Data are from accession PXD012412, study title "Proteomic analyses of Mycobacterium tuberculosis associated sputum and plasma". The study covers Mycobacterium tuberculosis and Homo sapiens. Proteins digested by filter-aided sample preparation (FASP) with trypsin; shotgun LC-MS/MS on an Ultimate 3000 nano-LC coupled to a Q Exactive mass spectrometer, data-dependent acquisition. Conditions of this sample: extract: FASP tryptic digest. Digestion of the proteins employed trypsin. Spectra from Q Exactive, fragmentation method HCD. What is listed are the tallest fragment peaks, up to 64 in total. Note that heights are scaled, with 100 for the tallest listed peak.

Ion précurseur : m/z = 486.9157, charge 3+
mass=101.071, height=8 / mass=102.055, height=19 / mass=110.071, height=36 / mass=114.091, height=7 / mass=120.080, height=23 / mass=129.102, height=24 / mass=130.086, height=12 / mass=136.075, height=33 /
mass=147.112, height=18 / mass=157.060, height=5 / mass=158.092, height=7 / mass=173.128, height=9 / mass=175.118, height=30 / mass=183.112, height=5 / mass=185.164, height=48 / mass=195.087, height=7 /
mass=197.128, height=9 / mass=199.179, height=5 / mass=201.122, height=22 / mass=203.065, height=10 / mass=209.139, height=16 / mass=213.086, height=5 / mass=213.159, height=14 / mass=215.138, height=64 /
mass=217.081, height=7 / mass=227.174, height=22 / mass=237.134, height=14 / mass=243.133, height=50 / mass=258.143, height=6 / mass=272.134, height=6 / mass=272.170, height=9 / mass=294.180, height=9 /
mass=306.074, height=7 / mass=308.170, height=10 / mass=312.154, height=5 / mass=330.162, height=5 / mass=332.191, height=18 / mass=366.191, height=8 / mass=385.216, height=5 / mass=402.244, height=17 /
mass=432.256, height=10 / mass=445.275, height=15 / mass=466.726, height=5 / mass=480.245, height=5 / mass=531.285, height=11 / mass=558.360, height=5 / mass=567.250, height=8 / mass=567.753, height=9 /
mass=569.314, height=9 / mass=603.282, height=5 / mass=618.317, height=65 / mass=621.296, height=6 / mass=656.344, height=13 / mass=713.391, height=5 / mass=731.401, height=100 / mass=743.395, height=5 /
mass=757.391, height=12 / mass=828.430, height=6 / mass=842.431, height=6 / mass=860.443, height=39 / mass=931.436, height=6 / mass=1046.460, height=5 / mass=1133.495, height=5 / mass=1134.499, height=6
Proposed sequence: LVLSDCATSHGSLR [0.99]
Modifications: none | Chemical formula: C60H103N19O21S | Calculated monoisotopic mass: 1457.7297 Da | Error: -3.0 ppm | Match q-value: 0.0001 | Organism: Homo sapiens | Residues whose order the peaks leave open: L1-V2, G11-L13
What each peak is:
y1 175.12
y4 432.26
y5 569.31
y6 656.34
y7 757.39
y8 828.43
y9 931.44
y10 1046.46
y11 1133.50
y11^2+ 567.25
b2 213.16
y1-NH3 158.09
a2 185.16
int. GSL 258.14
int. SDC 306.07
imm. H 110.07
y11^2+ 13C 567.75
y11 13C 1134.50